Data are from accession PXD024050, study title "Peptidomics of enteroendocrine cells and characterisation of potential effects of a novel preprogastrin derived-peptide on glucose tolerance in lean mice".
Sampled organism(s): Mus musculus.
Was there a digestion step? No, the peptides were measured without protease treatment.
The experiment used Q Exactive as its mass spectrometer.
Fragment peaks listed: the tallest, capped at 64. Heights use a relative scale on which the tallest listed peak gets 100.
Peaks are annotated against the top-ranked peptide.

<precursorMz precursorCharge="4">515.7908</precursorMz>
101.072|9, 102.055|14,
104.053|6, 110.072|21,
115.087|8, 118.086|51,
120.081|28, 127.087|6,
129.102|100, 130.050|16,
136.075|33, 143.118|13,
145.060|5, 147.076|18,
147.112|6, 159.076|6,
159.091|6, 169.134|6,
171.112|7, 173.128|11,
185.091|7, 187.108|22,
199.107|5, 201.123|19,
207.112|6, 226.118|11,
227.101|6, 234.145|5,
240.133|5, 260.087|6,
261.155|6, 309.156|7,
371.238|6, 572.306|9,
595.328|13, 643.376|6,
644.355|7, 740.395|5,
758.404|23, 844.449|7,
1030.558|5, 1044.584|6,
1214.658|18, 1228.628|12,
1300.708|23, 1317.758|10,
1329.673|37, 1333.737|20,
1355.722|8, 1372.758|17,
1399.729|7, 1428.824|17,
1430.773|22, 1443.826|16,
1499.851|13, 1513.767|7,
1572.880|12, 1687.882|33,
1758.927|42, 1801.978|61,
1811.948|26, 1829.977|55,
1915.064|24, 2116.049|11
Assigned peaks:
102.06,imm. E
118.09,y1
120.08,imm. F
145.06,b2
260.09,int(SGD)
643.38,b6
740.40,b7-H2O
758.40,b7
844.45,b16²⁺
1300.71,b12
1428.82,b13
1572.88,b15
1687.88,b16
1758.93,b17
1801.98,a18
1811.95,b18-H2O
1829.98,b18
Putative peptide: SGKKLEDGPKFLKSGDAAIV, secure, 99%
PTMs: none | Formula: C92H154N24O29 | Calculated monoisotopic mass: 2059.1314 Da | Precursor mass error: +1.3 ppm | Intensity explained: 39% | Cleavages seen: 10 of 19 | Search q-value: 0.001 | Organism: Mus musculus | Neutral mass: 2059.134 Da | Order not shown by the fragments: S1-G2, K3-E6, G8-L12, S14-G15